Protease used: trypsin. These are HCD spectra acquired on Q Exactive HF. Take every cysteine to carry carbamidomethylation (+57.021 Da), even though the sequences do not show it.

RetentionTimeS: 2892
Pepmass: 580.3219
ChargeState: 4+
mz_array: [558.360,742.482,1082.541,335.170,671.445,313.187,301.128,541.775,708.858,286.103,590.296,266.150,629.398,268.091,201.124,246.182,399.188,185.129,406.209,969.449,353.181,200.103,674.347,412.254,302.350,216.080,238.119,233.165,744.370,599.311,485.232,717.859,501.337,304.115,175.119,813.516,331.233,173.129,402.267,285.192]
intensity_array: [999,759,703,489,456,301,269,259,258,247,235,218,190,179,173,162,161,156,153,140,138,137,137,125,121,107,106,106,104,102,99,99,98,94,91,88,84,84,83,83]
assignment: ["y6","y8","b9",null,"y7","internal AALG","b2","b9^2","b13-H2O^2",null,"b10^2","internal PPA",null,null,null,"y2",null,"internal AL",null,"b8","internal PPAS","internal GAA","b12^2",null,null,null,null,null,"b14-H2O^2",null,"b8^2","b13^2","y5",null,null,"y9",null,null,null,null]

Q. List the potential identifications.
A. YHAALFHELPPASAAALGAALVK
Chance of being right: 99%